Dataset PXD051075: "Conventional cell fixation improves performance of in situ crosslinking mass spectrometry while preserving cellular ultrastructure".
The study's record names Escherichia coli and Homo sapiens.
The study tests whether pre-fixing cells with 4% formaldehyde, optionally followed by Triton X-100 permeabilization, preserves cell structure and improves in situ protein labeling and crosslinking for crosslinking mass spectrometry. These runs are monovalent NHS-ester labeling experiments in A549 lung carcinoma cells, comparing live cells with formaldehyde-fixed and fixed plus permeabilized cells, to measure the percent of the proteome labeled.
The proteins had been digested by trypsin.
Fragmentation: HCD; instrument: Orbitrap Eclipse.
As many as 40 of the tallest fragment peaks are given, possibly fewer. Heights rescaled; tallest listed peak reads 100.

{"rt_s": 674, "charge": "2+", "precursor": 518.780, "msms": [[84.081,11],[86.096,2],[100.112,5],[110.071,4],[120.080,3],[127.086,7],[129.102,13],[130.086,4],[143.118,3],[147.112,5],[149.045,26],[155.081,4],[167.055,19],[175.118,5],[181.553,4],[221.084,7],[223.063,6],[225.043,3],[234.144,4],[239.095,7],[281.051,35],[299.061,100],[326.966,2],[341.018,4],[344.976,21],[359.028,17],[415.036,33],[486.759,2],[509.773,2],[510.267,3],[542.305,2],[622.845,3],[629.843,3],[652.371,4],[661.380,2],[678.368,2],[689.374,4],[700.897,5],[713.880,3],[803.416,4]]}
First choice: RGK[Propionyl]SGFNSK
Match confidence: very weak
Measured neutral mass: 1035.545 Da
Peak assignments:
84.081: Imm-K-NH3
120.080: Imm-F
129.102: y1-H2O+
130.086: y1-NH3+
147.112: y1+
234.144: y2+
509.773: prec-H2O++
510.267: prec-NH3++
542.305: b5+
661.380: a6+
689.374: b6+
803.416: b7+